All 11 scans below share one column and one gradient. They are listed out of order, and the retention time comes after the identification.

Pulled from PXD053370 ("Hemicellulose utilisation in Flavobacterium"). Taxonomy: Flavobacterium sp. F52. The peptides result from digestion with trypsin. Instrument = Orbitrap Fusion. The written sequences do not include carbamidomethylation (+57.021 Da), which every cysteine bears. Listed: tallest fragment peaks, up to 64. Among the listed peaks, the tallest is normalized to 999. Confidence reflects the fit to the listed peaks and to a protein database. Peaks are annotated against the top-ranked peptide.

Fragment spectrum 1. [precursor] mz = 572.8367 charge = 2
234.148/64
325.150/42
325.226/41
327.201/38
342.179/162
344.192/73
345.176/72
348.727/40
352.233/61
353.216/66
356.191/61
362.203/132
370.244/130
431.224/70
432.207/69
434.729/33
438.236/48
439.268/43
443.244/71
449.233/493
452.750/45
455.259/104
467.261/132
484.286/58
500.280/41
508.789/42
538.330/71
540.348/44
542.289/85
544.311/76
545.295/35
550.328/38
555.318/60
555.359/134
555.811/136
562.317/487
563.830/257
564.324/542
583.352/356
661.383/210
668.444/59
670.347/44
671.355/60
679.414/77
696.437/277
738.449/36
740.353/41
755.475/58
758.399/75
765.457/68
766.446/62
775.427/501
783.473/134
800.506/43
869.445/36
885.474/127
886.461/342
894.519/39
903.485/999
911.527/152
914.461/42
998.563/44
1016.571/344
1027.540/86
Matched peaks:
362.203 y3 +QSK
449.233 y4 +S
562.317 y5 +L
661.383 y6 +V
775.427 y7 +N
903.485 y8 +Q
1016.571 y9 +I
508.789 y9²⁺
370.244 b3 +KIQ
484.286 b4 +N
583.352 b5 +V
696.437 b6 +L
783.473 b7 +S
911.527 b8 +Q
998.563 b9 +S
344.192 y3-H2O
345.176 y3-NH3
431.224 y4-H2O
432.207 y4-NH3
544.311 y5-H2O
545.295 y5-NH3
758.399 y7-NH3
885.474 y8-H2O
886.461 y8-NH3
443.244 y8-H2O²⁺
500.280 y9-NH3²⁺
352.233 b3-H2O
353.216 b3-NH3
467.261 b4-NH3
679.414 b6-NH3
765.457 b7-H2O
766.446 b7-NH3
555.359 a5
668.444 a6
755.475 a7
563.830 prec-H2O²⁺
564.324 prec-NH3²⁺
327.201 int NVL
342.179 int QNV
356.191 int IQN
455.259 int IQNV
Suggested sequence: KIQNVLSQSK
Est. probability: 99%
Also possible: none found
Recorded at 14.5 min

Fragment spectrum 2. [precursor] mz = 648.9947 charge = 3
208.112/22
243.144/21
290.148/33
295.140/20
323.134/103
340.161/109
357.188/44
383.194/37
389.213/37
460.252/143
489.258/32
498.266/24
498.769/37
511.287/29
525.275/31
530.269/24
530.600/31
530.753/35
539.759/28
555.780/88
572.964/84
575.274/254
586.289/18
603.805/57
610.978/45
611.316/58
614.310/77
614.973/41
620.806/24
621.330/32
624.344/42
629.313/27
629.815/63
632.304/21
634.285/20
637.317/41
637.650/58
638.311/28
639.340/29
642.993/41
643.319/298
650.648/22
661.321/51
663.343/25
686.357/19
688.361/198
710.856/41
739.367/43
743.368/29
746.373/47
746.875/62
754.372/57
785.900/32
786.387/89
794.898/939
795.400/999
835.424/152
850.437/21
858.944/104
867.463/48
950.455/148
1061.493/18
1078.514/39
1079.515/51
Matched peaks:
290.148 y2 +DR
389.213 y3 +V
460.252 y4 +A
575.274 y5 +D
688.361 y6 +L
835.424 y7 +F
950.455 y8 +D
1078.514 y9 +Q
539.759 y9²⁺
603.805 y10²⁺ +K
661.321 y11²⁺ +D
710.856 y12²⁺ +V
746.373 y13²⁺ +A
794.898 y14²⁺ +P
530.269 y14³⁺
858.944 y15²⁺ +K
572.964 y15³⁺
610.978 y16³⁺ +N
357.188 b3 +NNK
525.275 b5 +PA
624.344 b6 +V
739.367 b7 +D
867.463 b8 +K
498.266 b9²⁺ +Q
555.780 b10²⁺ +D
629.313 b11²⁺ +F
743.368 b13²⁺ +LD
1061.493 y9-NH3
530.753 y9-H2O²⁺
785.900 y14-H2O²⁺
786.387 y14-NH3²⁺
340.161 b3-NH3
850.437 b8-NH3
489.258 b9-H2O²⁺
620.806 b11-NH3²⁺
642.993 prec-H2O³⁺
643.319 prec-NH3³⁺
243.144 int NK
383.194 int PAVD
511.287 int PAVDK
639.340 int PAVDKQ
530.600 y14³⁺ M+1
611.316 y16³⁺ M+1
746.875 y13²⁺ M+1
795.400 y14²⁺ M+1
1079.515 y9 M+1
Suggested sequence: NNKPAVDKQDFLDAVDR
Est. probability: 99%
Also possible: none found
Recorded at 26.0 min

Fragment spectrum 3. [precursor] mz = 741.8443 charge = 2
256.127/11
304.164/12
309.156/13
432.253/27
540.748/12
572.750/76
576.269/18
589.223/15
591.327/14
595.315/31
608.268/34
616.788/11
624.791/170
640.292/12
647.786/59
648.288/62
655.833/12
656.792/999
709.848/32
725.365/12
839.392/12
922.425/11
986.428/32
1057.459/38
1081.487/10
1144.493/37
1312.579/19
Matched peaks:
304.164 y2 +ER
432.253 y3 +K
595.315 y4 +Y
839.392 y6 +DE
986.428 y7 +M(+15.99)
1057.459 y8 +A
1144.493 y9 +S
572.750 y9²⁺
608.268 y10²⁺ +A
1312.579 y11 +P
656.792 y11²⁺
922.425 y7-CH4SO
540.748 y9-CH4SO²⁺
576.269 y10-CH4SO²⁺
624.791 y11-CH4SO²⁺
647.786 y11-H2O²⁺
648.288 y11-NH3²⁺
709.848 prec-CH4SO²⁺
256.127 int PAS
589.223 int PASAM(+15.99)D
Suggested sequence: GIPASAM(+15.99)DEYKER
Est. probability: 99%
Also possible: none found
Recorded at 15.5 min

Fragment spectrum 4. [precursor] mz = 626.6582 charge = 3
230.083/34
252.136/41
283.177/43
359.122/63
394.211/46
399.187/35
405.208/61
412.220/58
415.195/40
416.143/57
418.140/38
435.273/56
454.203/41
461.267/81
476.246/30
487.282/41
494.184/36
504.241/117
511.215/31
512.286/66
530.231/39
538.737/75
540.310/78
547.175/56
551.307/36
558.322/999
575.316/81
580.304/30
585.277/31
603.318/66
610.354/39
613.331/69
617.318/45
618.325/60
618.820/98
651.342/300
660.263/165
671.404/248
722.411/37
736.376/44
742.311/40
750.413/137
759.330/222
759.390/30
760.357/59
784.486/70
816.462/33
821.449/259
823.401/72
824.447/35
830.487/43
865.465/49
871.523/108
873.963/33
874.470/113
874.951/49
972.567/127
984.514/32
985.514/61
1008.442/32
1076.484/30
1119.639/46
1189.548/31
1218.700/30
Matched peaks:
461.267 y4
558.322 y5 +P
671.404 y6 +I
784.486 y7 +L
871.523 y8 +S
972.567 y9 +T
1119.639 y10 +F
1218.700 y11 +V
873.963 y16²⁺
418.140 b4
547.175 b5 +E
660.263 b6 +I
759.330 b7 +V
540.310 y5-H2O
551.307 y10-H2O²⁺
722.411 y13-NH3²⁺
742.311 b7-NH3
1189.548 b11-H2O
283.177 int PGK
412.220 int PGKE
Suggested sequence: MGNDEIVFTSLIPGKEK
Est. probability: 99%
Also possible: none found
Recorded at 39.4 min

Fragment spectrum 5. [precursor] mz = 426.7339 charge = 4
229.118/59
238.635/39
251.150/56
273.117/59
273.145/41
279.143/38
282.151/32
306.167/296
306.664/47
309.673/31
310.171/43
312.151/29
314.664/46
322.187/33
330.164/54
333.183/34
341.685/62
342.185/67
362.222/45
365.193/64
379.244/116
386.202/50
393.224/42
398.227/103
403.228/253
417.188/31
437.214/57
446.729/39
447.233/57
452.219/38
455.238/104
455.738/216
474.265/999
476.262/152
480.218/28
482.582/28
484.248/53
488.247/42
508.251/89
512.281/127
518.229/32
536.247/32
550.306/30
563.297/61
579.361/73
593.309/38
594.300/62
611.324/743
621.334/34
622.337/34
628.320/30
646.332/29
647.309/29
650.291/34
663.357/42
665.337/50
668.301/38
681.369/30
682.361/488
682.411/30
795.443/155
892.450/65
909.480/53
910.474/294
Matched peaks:
403.228 y3 +LDR
474.265 y4 +A
611.324 y5 +H
306.167 y5²⁺
682.361 y6 +A
341.685 y6²⁺
795.443 y7 +L
398.227 y7²⁺
910.474 y8 +D
455.738 y8²⁺
512.281 y9²⁺ +L
488.247 y13³⁺
379.244 b3 +KLH
681.369 b6 +NST
909.480 b8 +LD
455.238 b8²⁺
273.117 y2-NH3
386.202 y3-NH3
593.309 y5-H2O
594.300 y5-NH3
665.337 y6-NH3
362.222 b3-NH3
476.262 b4-NH3
238.635 b4-NH3²⁺
563.297 b5-NH3
282.151 b5-NH3²⁺
892.450 b8-NH3
446.729 b8-NH3²⁺
229.118 int LD
251.150 int LH
322.187 int LAH
330.164 int TLD
365.193 int LHN
393.224 int LAHA
437.214 int DLAH
Suggested sequence: KLHNSTLDLAHALDR
Est. probability: 99%
Also possible: none found
Recorded at 24.0 min

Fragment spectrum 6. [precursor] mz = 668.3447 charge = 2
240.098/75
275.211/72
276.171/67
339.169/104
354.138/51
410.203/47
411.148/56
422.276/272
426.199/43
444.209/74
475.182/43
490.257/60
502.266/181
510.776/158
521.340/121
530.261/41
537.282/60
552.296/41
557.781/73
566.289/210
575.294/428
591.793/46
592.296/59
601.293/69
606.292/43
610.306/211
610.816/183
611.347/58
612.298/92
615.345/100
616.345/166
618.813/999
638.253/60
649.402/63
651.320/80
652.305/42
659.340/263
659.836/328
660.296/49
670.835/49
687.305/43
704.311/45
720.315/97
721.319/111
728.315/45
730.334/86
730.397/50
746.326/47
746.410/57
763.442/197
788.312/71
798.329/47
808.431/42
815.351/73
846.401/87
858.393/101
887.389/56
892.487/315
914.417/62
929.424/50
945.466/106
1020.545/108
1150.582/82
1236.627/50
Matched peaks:
275.211 y2 +KK
422.276 y3 +F
521.340 y4 +V
649.402 y5 +Q
763.442 y6 +N
892.487 y7 +E
1020.545 y8 +Q
510.776 y8²⁺
575.294 y9²⁺ +E
1236.627 y10 +S
618.813 y10²⁺
444.209 b4
815.351 b7 +ENQ
914.417 b8 +V
746.410 y6-NH3
502.266 y8-NH3²⁺
566.289 y9-H2O²⁺
610.306 y10-NH3²⁺
426.199 b4-H2O
798.329 b7-NH3
659.340 prec-H2O²⁺
659.836 prec-NH3²⁺
276.171 int FK
Suggested sequence: VSEQENQVFKK
Est. probability: 99%
Also possible: none found
Recorded at 13.7 min

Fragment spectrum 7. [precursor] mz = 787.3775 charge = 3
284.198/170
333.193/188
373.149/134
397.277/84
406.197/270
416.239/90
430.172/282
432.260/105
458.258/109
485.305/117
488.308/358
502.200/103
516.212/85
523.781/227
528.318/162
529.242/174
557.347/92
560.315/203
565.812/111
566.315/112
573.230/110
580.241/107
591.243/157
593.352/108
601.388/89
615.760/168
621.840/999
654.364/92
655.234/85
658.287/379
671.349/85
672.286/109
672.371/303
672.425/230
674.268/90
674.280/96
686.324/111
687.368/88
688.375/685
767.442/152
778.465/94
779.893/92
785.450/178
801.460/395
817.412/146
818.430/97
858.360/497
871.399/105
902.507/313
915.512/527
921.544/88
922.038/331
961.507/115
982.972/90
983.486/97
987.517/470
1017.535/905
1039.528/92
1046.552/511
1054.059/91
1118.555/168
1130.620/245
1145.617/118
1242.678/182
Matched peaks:
333.193 y2 +WK
432.260 y3 +V
560.315 y4 +Q
688.375 y5 +Q
801.460 y6 +I
902.507 y7 +T
1017.535 y8 +D
1130.620 y9 +I
565.812 y9²⁺
430.172 b3 +WDQ
529.242 b4 +V
658.287 b5 +E
858.360 b7 +EA
671.349 y5-NH3
373.149 int AWD
516.212 int EEAW
566.315 y9²⁺ M+1
Suggested sequence: WDQVEEAWDAIDTIQQVWK
Est. probability: 99%
Also possible: none found
Recorded at 46.7 min

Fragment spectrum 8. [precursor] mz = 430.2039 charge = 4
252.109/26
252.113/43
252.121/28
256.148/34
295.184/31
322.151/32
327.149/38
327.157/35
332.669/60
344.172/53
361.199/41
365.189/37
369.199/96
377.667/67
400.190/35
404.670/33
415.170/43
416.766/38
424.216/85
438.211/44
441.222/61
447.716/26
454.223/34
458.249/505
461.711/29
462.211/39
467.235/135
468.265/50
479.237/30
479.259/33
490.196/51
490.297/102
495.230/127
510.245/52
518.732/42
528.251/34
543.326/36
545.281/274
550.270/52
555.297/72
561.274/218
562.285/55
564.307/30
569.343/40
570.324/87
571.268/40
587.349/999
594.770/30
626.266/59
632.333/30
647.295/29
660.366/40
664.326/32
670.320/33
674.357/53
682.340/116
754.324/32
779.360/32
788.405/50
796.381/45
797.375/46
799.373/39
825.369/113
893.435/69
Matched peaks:
361.199 y2 +WR
458.249 y3 +P
545.281 y4 +S
682.340 y5 +H
796.381 y6 +N
893.435 y7 +P
495.230 b5
626.266 b6 +M
754.324 b7 +Q
377.667 b7²⁺
252.113 b7³⁺
825.369 b8 +A
461.711 b9²⁺ +P
518.732 b10²⁺ +N
344.172 y2-NH3
441.222 y3-NH3
528.251 y4-NH3
664.326 y5-H2O
332.669 y5-H2O²⁺
779.360 y6-NH3
438.211 y7-H2O²⁺
404.670 b8-NH3²⁺
467.235 a5
797.375 a8
322.151 int HSP
454.223 int KGHM
Suggested sequence: GDKGHMQAPNHSPWR
Est. probability: 99%
Also possible: none found
Recorded at 13.4 min

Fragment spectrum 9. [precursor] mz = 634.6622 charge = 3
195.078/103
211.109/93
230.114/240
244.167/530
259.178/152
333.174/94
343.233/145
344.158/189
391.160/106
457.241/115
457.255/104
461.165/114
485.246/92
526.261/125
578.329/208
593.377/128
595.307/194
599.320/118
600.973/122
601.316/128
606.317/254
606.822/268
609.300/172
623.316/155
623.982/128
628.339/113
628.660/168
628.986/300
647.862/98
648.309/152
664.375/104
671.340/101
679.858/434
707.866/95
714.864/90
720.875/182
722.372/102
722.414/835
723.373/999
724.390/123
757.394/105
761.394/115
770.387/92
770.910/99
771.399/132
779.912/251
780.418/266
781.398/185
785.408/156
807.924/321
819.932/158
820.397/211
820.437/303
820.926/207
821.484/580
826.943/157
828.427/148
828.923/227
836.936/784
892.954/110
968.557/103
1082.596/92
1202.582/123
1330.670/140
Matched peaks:
244.167 y2 +PK
343.233 y3 +V
593.377 y5 +HI
722.414 y6 +E
821.484 y7 +V
968.557 y8 +F
1082.596 y9 +N
606.317 y10²⁺ +E
679.858 y11²⁺ +F
723.373 y12²⁺ +S
779.912 y13²⁺ +L
836.936 y14²⁺ +N
230.114 b2 +TQ
344.158 b3 +N
457.241 b4 +L
820.397 b7 +SFE
671.340 y11-NH3²⁺
714.864 y12-NH3²⁺
770.910 y13-H2O²⁺
771.399 y13-NH3²⁺
828.427 y14-NH3²⁺
526.261 b5-H2O
628.660 prec-H2O³⁺
628.986 prec-NH3³⁺
391.160 int FEN
606.822 y10²⁺ M+1
780.418 y13²⁺ M+1
828.923 y14-NH3²⁺ M+1
Suggested sequence: TQNLSFENFVEHIVPK
Est. probability: 99%
Also possible: none found
Recorded at 42.4 min

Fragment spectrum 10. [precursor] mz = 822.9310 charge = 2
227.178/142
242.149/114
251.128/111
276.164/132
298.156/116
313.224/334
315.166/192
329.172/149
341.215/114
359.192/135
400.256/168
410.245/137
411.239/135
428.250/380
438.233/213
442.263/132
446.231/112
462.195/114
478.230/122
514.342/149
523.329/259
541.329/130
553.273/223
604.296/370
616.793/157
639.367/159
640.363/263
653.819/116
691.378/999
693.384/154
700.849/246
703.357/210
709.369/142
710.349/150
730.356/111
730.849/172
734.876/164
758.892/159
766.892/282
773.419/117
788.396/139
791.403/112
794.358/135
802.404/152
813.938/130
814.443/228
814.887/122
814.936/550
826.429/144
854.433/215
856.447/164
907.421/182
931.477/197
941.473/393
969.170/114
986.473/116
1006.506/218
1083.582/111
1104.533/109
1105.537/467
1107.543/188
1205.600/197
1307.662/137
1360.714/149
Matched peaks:
438.233 y3 +YQK
691.378 y6 +PGV
854.433 y7 +Y
941.473 y8 +S
1104.533 y9 +Y
227.178 b2 +LL
428.250 b5 +GSG
541.329 b6 +I
700.849 y13-H2O²⁺
410.245 b5-H2O
523.329 b6-H2O
773.419 b8-H2O
400.256 a5
813.938 prec-H2O²⁺
315.166 int LGSG
814.443 prec-H2O²⁺ M+1
Suggested sequence: LLGSGIYSYPGVYQK
Est. probability: 99%
Also possible: none found
Apparently also in the isolation window: GLGITVSSEVVTGSPDK (2+), giving b4 341.215, y3 359.192, b5 442.263, y6 604.296, y7 703.357, y9 931.477, y11 1105.537
Recorded at 34.9 min

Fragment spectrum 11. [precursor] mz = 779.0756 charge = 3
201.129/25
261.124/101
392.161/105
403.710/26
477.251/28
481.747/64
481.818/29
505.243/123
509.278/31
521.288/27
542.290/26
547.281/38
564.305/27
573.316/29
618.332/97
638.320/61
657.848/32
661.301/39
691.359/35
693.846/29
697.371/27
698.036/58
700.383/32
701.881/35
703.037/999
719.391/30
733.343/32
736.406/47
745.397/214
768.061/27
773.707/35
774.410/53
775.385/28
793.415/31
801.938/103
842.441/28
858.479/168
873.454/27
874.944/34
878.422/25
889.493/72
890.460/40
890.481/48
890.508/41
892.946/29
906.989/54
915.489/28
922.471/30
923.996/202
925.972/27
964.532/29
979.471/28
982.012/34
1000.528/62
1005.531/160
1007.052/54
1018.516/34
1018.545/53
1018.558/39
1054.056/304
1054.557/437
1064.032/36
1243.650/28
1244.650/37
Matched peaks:
719.391 y6
889.493 y8 +GL
509.278 y9²⁺ +Q
573.316 y10²⁺ +Q
701.881 y13²⁺ +SVA
745.397 y14²⁺ +S
801.938 y15²⁺ +I
858.479 y16²⁺ +L
923.996 y17²⁺ +M
1005.531 y18²⁺ +Y
1054.056 y19²⁺ +P
703.037 y19³⁺
1000.528 y9-NH3
564.305 y10-H2O²⁺
793.415 y15-NH3²⁺
915.489 y17-NH3²⁺
392.161 int PYM
618.332 int PYMLI
1054.557 y19²⁺ M+1
Suggested sequence: DIPYMLISSVAQQGLTDLKDK
Est. probability: 99%
Also possible: none found
Recorded at 45.1 min